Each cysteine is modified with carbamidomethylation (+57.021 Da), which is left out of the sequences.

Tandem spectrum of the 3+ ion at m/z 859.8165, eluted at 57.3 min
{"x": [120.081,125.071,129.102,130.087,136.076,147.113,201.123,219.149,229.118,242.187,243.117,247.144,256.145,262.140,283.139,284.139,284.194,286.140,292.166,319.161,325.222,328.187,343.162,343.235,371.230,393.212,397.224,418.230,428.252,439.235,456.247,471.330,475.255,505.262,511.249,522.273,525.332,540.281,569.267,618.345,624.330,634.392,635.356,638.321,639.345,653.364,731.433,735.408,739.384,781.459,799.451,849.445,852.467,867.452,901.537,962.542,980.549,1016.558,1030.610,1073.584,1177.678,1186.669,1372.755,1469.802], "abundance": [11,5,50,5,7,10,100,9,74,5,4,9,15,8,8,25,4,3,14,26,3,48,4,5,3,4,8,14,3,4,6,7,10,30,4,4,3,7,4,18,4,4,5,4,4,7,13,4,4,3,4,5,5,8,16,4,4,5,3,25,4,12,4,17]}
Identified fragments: 147.113 (y_1 +K), 262.140 (y_2 +D), 319.161 (y_3 +G), 418.230 (y_4 +V), 505.262 (y_5 +S), 618.345 (y_6 +L), 731.433 (y_7 +L), 901.537 (y_9 +GL), 1016.558 (y_10 +D), 1073.584 (y_11 +G), 1186.669 (y_12 +L), 1372.755 (y_13 +W), 1469.802 (y_14 +P), 735.408 (y_14(2+)), 799.451 (y_15(2+) +K), 229.118 (b_2 +DI), 328.187 (b_3 +V), 475.255 (b_4 +F), 638.321 (b_5 +Y), 980.549 (b_8 +KTL), 129.102 (y_1-H2O), 130.087 (y_1-NH3), 849.445 (b_7-H2O), 962.542 (b_8-H2O), 201.123 (a_2), 219.149 (internal-VF-CO), 242.187 (internal-LK), 247.144 (internal-VF), 256.145 (internal-PW-CO), 284.139 (internal-PW), 286.140 (internal-LGD), 292.166 (internal-YK), 325.222 (internal-KTL-H2O), 343.162 (internal-LGDG), 343.235 (internal-KTL), 393.212 (internal-YKT), 397.224 (internal-PWL), 439.235 (internal-FYK), 471.330 (internal-KTLK), 540.281 (internal-FYKT), 120.081 (imm. F), 136.076 (imm. Y)
Top candidate: DIVFYKTLKPWLGDGLLLSVGDK 99%
Molecular formula: C123H193N27O33; Calculated mass: 2576.4254 Da; Error: +0.9 ppm; Observed mass: 2576.428 Da; Residues whose order the peaks leave open: D1-I2, K6-L8, G15-L16

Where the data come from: The sample: run type: standard. Fragmented using HCD. Origin: chemical peptide synthesis.